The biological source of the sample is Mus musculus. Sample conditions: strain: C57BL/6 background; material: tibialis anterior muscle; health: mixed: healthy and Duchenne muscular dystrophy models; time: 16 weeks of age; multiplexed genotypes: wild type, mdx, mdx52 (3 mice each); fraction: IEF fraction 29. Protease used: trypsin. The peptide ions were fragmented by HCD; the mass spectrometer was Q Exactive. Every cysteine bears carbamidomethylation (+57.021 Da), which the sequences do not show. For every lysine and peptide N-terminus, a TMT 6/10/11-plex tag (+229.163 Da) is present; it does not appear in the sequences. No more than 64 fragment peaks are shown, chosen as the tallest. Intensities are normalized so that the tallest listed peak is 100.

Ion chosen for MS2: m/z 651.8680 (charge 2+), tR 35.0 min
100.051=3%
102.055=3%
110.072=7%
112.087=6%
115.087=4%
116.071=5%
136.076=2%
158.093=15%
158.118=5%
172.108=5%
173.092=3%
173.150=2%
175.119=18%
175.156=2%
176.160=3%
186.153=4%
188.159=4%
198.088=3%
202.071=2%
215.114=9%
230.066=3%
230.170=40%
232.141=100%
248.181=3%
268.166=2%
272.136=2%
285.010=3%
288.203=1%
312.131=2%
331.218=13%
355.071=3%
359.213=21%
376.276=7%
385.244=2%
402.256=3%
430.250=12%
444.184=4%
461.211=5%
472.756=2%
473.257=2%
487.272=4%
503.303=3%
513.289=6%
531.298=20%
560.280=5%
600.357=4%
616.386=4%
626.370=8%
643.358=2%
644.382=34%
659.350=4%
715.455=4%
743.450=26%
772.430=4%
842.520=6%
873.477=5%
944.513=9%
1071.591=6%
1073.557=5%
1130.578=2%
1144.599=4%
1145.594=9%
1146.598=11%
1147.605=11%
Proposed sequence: EATLVVGGDGR
Certainty: almost certain, 99%
Mods: only the fixed ones; Cleavages seen: 8 of 10; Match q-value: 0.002; Protein match: Phosphoglucomutase-1 (Pgm1, Q9D0F9); Position in protein: 54-64; Organism: Mus musculus; Observed mass: 1301.721 Da; Cleavage: one end was not made by the enzyme; Residues the ladder does not order: G7-D9
Identified fragments: 102.055 (E immonium), 112.087 (R-NH3 immonium), 158.093 (y(1)-NH3), 173.092 (int(AT)), 175.119 (y(1)), 215.114 (y(2)-NH3), 230.170 (tag ion), 232.141 (y(2)), 331.218 (a(1)), 359.213 (b(1)), 385.244 (int(ATLV)), 402.256 (a(2)), 430.250 (b(2)), 444.184 (y(5)-NH3), 461.211 (y(5)), 503.303 (a(3)), 513.289 (b(3)-H2O), 531.298 (b(3)), 560.280 (y(6)), 616.386 (a(4)), 626.370 (b(4)-H2O), 643.358 (precursor-NH3++), 644.382 (b(4)), 659.350 (y(7)), 715.455 (a(5)), 743.450 (b(5)), 772.430 (y(8)), 842.520 (b(6)), 873.477 (y(9)), 944.513 (y(10)), 1071.591 (b(9))